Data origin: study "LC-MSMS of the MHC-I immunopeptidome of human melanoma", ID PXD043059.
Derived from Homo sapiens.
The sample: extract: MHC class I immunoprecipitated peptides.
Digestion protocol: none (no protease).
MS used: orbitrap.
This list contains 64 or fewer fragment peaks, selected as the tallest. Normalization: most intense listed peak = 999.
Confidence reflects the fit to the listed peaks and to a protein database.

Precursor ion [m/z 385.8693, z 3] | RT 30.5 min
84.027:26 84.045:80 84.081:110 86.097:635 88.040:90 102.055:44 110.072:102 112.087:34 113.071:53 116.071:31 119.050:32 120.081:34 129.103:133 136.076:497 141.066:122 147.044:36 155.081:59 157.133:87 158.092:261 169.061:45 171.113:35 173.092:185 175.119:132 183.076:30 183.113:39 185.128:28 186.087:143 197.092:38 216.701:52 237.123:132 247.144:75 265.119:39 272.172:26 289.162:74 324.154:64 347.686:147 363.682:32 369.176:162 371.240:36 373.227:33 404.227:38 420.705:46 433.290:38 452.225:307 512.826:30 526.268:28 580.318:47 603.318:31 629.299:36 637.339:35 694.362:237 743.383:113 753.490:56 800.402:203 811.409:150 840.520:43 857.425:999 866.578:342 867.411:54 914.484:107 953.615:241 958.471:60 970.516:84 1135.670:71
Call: YNAIGGKYNR
Match confidence: 99%
Elemental formula: C51H78N16O15
Precursor mass error: +2.4 ppm
Bond coverage: 7 of 9
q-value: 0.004
Protein's organism: Homo sapiens
Order not fixed by the main ion series: Y1-A3
Labelled peaks:
84.027 26 ?
84.045 80 ?
84.081 110 imm(K-NH3)
86.097 635 imm(L/I)
88.040 90 ?
102.055 44 ?
110.072 102 ?
112.087 34 imm(R-NH3)
113.071 53 ?
116.071 31 ?
119.050 32 ?
120.081 34 ?
129.103 133 ?
136.076 497 imm(Y)
141.066 122 ?
147.044 36 ?
155.081 59 ?
157.133 87 ?
158.092 261 y1-NH3
169.061 45 ?
171.113 35 ?
173.092 185 ?
175.119 132 y1
183.076 30 ?
183.113 39 ?
185.128 28 ?
186.087 143 ?
197.092 38 ?
216.701 52 ?
237.123 132 ?
247.144 75 ?
265.119 39 ?
272.172 26 ?
289.162 74 y2
324.154 64 ?
347.686 147 y6^2
363.682 32 ?
369.176 162 ?
371.240 36 ?
373.227 33 ?
404.227 38 y7^2
420.705 46 ?
433.290 38 ?
452.225 307 y3
512.826 30 ?
526.268 28 ?
580.318 47 y4
603.318 31 ?
629.299 36 ?
637.339 35 y5
694.362 237 y6
743.383 113 ?
753.490 56 ?
800.402 203 ?
811.409 150 ?
840.520 43 ?
857.425 999 ?
866.578 342 ?
867.411 54 ?
914.484 107 ?
953.615 241 ?
958.471 60 ?
970.516 84 ?
1135.670 71 ?